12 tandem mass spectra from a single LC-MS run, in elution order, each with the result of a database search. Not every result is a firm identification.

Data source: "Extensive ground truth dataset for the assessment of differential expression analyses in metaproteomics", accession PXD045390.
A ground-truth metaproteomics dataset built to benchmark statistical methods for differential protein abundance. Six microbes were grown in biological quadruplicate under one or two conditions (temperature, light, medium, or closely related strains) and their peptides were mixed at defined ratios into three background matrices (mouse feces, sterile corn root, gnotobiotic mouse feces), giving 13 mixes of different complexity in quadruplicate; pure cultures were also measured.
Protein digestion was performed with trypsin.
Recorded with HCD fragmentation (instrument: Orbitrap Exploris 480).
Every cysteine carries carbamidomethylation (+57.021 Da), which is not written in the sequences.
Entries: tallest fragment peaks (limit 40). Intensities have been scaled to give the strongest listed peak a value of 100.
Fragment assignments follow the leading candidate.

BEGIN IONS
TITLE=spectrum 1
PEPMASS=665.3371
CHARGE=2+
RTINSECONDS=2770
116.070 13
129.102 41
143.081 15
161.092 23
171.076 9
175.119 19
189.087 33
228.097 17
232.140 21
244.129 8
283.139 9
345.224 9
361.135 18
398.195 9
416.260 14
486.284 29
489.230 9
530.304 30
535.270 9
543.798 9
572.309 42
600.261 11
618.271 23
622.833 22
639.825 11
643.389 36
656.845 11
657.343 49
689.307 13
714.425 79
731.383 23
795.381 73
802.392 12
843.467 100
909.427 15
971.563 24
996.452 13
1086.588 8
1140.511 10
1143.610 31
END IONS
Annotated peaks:
  175.119 y1
Peptide call: TPESETAAVTPAR 60% / NQHM[Oxidation]VSSLALGR at M+1 20%
The fragments do not clearly separate these candidates.
Probably mixed in: STGSSNPYNM[Oxidation]VR, charge 2, m/z 664.80; its peaks: b2 189.087, y6 795.381, y7 909.427, y8 996.452, y10 1140.511

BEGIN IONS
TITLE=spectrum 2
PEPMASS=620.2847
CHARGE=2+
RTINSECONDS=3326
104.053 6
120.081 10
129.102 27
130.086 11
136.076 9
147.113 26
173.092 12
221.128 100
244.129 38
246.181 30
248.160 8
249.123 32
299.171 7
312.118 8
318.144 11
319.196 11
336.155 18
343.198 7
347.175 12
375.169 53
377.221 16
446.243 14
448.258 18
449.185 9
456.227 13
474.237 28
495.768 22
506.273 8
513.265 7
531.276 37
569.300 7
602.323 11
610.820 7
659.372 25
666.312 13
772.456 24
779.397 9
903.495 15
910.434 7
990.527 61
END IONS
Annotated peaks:
  104.053 Imm-M
  129.102 y1-H2O
  130.086 y1-NH3
  147.113 y1
  173.092 a2
  312.118 b3-H2O
  347.175 y3-H2O
  666.312 y6
  779.397 y7
  910.434 y8
Peptide call: EAEMLTAEAM[Oxidation]K 90%
Modified residues: oxidation on M10 | Intensity explained: 17% | Taxon: Rhizobium johnstonii
Probably mixed in: TFSMIKPDATK, charge 2, m/z 619.83; its peaks: y2 248.160, b2 249.123, y3 319.196, b3 336.155, y5 531.276, y6 659.372, y7 772.456, y8 903.495, y9 990.527

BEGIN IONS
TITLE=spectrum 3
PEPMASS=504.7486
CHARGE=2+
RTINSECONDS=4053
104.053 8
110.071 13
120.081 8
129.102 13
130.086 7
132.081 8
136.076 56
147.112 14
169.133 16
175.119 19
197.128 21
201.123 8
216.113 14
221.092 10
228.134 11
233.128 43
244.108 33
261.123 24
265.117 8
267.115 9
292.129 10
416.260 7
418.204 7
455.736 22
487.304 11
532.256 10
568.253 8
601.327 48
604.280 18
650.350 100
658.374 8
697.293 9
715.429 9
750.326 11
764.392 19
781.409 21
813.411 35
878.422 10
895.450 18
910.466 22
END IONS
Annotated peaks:
  136.076 Imm-Y
  175.119 y1
  221.092 b2
  292.129 b3
  418.204 y4
  604.280 y5
Peptide call: YGAIWGADR 99%
Modified residues: none | Intensity explained: 16%

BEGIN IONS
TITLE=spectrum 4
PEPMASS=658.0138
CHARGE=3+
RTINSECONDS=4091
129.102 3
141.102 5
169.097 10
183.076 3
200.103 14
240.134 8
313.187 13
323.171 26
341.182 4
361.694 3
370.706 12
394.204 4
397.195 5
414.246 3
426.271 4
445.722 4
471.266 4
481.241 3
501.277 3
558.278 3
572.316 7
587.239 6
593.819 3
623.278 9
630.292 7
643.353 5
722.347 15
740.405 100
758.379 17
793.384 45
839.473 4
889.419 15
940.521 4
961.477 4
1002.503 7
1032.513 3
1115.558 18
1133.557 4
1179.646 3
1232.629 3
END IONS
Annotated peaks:
  141.102 int. AP-CO
  169.097 int. AP
  240.134 int. APA
  341.182 int. PAAT
  370.706 y8^2+
  397.195 b8^2+
  414.246 y4
  445.722 b9^2+
  471.266 y5
  481.241 b10^2+
  558.278 b12-H2O^2+
  572.316 y6
  623.278 b6
  643.353 y7
  722.347 b7
  740.405 y8
  793.384 b8
  839.473 y9
  940.521 y10
  961.477 b10
  1032.513 b11
  1115.558 b12-H2O
  1133.557 b12
  1179.646 y13
  1232.629 b13
Peptide call: HADEGIVAPAATVPATGAPAR 99%
Modified residues: none | Intensity explained: 69%
Probably mixed in: AQLLMGAESPAAR, charge 2, m/z 657.85; its peaks: b2 200.103, b3 313.187, b4 426.271, y5 501.277, y8 758.379, y9 889.419, y10 1002.503

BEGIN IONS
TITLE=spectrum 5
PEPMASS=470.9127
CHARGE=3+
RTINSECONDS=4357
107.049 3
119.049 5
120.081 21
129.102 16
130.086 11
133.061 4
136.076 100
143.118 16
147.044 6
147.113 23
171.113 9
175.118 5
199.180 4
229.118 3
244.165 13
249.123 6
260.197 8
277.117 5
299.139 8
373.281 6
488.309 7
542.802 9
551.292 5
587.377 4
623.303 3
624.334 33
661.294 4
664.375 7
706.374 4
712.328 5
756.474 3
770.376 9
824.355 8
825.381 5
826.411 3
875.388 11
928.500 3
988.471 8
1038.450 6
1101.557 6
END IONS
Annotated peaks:
  129.102 y1-H2O
  130.086 y1-NH3
  136.076 Imm-Y
  147.113 y1
  229.118 int. DL
  260.197 y2
  299.139 a2
  373.281 y3
  488.309 y4
  542.802 y9^2+
  587.377 y5
  624.334 y10^2+
  824.355 b6
  928.500 y8
  1038.450 b8
Peptide call: YYRPEDVDLLK 99%
Modified residues: none | Intensity explained: 59%

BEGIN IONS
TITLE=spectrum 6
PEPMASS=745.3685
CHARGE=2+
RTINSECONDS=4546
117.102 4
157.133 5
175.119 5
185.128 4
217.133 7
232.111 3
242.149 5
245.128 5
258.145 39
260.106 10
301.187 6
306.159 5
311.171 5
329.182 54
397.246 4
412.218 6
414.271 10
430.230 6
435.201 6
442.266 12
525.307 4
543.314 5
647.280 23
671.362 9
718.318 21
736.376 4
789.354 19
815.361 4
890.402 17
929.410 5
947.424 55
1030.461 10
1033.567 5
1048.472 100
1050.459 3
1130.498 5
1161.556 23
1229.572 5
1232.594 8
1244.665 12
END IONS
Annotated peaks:
  157.133 int. LA-CO
  175.119 y1
  185.128 int. LA
  242.149 int. GLA
  258.145 b3
  301.187 a4
  306.159 y2
  311.171 b4-H2O
  329.182 b4
  414.271 a5
  435.201 y3
  442.266 b5
  525.307 b6-H2O
  543.314 b6
  647.280 y5
  718.318 y6
  789.354 y7
  890.402 y8
  929.410 y9-H2O
  947.424 y9
  1030.461 y10-H2O
  1048.472 y10
  1161.556 y11
  1232.594 y12
Peptide call: SGLAITGTAAPDEMR 99%
Modified residues: none | Intensity explained: 83%

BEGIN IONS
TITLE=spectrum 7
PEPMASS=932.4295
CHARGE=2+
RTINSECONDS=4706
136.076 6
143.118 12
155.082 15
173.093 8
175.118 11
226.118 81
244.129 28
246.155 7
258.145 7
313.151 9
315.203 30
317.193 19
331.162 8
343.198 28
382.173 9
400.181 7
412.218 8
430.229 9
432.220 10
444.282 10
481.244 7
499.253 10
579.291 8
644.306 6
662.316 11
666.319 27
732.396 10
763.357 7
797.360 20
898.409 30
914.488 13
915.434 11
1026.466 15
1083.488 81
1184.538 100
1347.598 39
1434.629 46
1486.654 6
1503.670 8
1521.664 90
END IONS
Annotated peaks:
  136.076 Imm-Y
  155.082 b2-H2O
  173.093 b2
  175.118 y1
  226.118 b3-H2O
  244.129 b3
  246.155 y2
  258.145 int. AVS
  315.203 a4
  317.193 y3
  343.198 b4
  412.218 b5-H2O
  430.229 b5
  432.220 y4
  499.253 b6-H2O
  579.291 y5
  662.316 b7-H2O
  666.319 y6
  763.357 b8-H2O
  797.360 y7
  898.409 y8
  1026.466 y9
  1083.488 y10
  1184.538 y11
  1347.598 y12
  1434.629 y13
  1521.664 y14
Peptide call: ATAVSSYTGQTMSFDAAR 99%
Modified residues: none | Intensity explained: 87%

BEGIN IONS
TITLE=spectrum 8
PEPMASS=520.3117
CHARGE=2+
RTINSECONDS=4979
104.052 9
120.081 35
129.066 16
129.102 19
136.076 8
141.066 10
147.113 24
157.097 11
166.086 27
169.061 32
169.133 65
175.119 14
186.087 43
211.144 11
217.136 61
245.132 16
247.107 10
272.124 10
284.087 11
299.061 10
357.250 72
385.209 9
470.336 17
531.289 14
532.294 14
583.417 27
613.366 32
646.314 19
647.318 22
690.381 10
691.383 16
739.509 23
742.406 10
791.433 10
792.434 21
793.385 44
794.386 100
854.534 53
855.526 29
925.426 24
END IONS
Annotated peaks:
  129.102 y1-H2O
  147.113 y1
  169.061 b2-NH3
  186.087 b2
  272.124 int. DGV
  284.087 b3-NH3
  357.250 y3
  385.209 int. DGVL
  470.336 y4
  583.417 y5
  739.509 y7
  854.534 y8
Peptide call: GQDGVLLPLK 99%
Modified residues: none | Intensity explained: 34%

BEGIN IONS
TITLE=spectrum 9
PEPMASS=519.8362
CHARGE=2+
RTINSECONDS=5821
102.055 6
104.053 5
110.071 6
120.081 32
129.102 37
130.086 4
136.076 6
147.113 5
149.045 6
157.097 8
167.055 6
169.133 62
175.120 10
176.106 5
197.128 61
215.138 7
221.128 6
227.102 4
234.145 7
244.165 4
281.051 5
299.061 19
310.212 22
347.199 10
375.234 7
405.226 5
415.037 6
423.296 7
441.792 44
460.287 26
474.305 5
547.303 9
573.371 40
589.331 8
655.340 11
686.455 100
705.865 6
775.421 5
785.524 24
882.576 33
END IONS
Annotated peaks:
  129.102 a2
  157.097 b2
  169.133 int. VP-CO
  175.120 y1
  197.128 int. VP
  215.138 int. LT
  310.212 int. PVL
  423.296 int. PVLI
  441.792 y8^2+
  460.287 y4
  573.371 y5
  686.455 y6
  785.524 y7
  882.576 y8
Peptide call: GVPVLILTAR 99%
Modified residues: none | Intensity explained: 71%

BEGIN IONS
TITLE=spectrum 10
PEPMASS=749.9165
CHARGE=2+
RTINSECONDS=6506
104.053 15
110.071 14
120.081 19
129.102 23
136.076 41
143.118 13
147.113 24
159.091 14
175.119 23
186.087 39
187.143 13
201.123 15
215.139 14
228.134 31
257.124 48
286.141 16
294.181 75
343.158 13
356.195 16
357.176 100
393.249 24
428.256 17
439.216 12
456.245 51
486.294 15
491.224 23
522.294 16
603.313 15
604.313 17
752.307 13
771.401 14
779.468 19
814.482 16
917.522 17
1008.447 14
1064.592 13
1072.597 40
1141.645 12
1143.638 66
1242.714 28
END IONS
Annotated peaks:
  175.119 y1
  186.087 b2
  228.134 int. VAG
  257.124 b3
  356.195 b4
  357.176 int. GDAI
  1072.597 y10
  1143.638 y11
  1242.714 y12
Peptide call: NAAVAGDAITLVLDR 90%
Modified residues: none | Intensity explained: 39%

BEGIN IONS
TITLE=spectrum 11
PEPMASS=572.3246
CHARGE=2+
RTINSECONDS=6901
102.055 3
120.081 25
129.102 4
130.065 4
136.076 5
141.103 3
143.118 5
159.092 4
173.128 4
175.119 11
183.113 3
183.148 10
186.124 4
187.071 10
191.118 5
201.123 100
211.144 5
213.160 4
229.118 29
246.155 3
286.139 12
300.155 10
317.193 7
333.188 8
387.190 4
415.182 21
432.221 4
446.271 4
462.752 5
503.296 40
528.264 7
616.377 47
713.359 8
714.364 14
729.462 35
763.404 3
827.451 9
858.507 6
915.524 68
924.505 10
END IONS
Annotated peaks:
  102.055 Imm-E
  175.119 y1
  187.071 int. GE
  201.123 a2
  229.118 b2
  246.155 y2
  286.139 b3
  300.155 int. IGE
  333.188 y3
  387.190 a4
  415.182 b4
  446.271 y4
  503.296 y5
  528.264 b5
  616.377 y6
  729.462 y7
  858.507 y8
  915.524 y9
Peptide call: DIGEILGLSAR 99%
Modified residues: none | Intensity explained: 74%

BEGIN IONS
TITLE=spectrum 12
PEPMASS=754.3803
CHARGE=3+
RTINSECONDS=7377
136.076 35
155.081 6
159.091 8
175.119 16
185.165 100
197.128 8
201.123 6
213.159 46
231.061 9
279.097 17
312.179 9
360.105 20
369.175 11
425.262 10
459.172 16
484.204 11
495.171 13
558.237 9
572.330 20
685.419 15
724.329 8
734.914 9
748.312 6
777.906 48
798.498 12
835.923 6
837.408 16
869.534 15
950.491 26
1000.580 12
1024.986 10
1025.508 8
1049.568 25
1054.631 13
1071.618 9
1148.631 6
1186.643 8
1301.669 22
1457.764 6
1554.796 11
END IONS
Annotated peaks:
  136.076 Imm-Y
  155.081 int. PG
  175.119 y1
  185.165 a2
  213.159 b2
  231.061 int. DD
  279.097 int. YD
  312.179 y2
  369.175 int. DPGV
  425.262 y3
  484.204 int. PGVDD
  495.171 int. YDTD
  572.330 y4
  685.419 y5
  777.906 y14^2+
  798.498 y6
  869.534 y7
  1000.580 y8
  1024.986 y18^2+
  1071.618 y9
  1186.643 y10
  1301.669 y11
  1457.764 y13
  1554.796 y14
Peptide call: VIYDTDPGVDDAMALLFLHR 99%
Modified residues: none | Intensity explained: 71%